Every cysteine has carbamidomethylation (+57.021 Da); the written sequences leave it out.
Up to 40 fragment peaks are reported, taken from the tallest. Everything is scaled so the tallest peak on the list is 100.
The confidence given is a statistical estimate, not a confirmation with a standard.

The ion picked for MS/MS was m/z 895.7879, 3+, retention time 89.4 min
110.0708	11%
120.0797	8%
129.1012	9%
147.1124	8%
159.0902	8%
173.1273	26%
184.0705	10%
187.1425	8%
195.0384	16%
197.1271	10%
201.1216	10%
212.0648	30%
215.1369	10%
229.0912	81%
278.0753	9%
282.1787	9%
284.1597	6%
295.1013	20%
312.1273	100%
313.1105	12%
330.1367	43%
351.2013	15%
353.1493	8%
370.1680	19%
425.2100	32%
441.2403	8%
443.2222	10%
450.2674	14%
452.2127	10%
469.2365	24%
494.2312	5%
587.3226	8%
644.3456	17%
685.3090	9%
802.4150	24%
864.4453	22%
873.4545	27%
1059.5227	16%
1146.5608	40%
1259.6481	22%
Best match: NNTIVSITDPTGNVISWASAGHVGFK
ID confidence: 99%
Alternative assignments: none
Chemical formula: C119H185N33O38
Precursor error: -5.2 ppm
Explained intensity: 86%
Cleavages seen: 14 of 25
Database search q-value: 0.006
Peptide ends: one end was not made by the enzyme
Peak assignments: 110.0708: imm(H) | 120.0797: imm(F) | 129.1012: y1-H2O | 147.1124: y1 | 159.0902: imm(W) | 173.1273: int. SI-CO | 187.1425: int. TI-CO | 197.1271: int. TI-H2O | 201.1216: int. SI | 212.0648: b2-NH3 | 215.1369: int. TI | 229.0912: b2 | 312.1273: b3-H2O | 313.1105: b3-NH3 | 330.1367: b3 | 351.2013: y3 | 370.1680: int. PTGN | 425.2100: b4-H2O | 443.2222: b4 | 450.2674: y4 | 469.2365: int. PTGNV | 587.3226: y5 | 644.3456: y6 | 802.4150: y8 | 864.4453: y17^2 | 873.4545: y9 | 1059.5227: y10 | 1146.5608: y11 | 1259.6481: y12

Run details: The sample was prepared from Streptomyces coelicolor A3(2). YEME cultures treated with 0.25 µg/ml tetracycline for 2 h; 70S ribosomes purified by sucrose gradient, urea denatured, reduced, alkylated, trypsin digested, C18 cleaned; nanoLC C18 100 min gradient, Q Exactive HCD, label-free quantification in MaxQuant. Digestion of the proteins employed trypsin. Mass spectrometer Q Exactive, fragmentation HCD.